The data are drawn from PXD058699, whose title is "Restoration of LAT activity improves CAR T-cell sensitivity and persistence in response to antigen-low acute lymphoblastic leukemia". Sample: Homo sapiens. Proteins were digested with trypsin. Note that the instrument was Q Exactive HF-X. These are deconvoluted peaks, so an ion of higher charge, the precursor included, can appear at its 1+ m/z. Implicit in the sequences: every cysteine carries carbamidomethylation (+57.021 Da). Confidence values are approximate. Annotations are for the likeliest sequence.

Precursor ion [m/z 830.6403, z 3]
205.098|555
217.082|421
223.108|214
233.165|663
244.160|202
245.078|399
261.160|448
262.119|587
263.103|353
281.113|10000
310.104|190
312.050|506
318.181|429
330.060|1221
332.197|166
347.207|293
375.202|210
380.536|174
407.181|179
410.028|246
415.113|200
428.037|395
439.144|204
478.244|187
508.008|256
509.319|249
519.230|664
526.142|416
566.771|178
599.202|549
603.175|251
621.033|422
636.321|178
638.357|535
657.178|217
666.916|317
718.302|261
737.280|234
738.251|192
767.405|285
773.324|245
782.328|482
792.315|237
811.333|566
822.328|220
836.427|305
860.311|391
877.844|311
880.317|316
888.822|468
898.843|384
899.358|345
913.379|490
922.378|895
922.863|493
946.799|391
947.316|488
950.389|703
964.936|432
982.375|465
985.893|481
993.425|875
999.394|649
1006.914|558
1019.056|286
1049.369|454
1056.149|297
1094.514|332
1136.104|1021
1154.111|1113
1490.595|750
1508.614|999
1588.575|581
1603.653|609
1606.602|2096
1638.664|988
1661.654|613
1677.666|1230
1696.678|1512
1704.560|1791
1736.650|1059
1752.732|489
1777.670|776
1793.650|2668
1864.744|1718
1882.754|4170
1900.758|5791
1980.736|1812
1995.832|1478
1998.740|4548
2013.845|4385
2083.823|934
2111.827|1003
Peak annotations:
y(2) +FD	281.11
b(2) +DE	245.08
b(4) +K(+4.03)K(+4.03)	509.32
b(5) +E	638.36
b(6) +E	767.41
b(13)	1704.56
b(15)²⁺ +MG	946.80
y(2)-H2O	263.10
b(6)-H2O²⁺	375.20
b(7)-H3PO4	836.43
b(9)-H3PO4	1094.51
b(13)-H3PO4	1606.60
b(17)-H3PO4	1998.74
b(18)-H3PO4	2111.83
a(2)	217.08
int(GFG)	262.12
int(FGL)	318.18
Peptide call: DEK(+4.03)K(+4.03)EES(+79.97)EES(+79.97)DDDMGFGLFD - 99%
Modified residues: a SILAC label on K3, a SILAC label on K4, phosphorylation on S7 and phosphorylation on S10
Calculated mass: 2488.8994 Da
Bonds covered: 7 of 19
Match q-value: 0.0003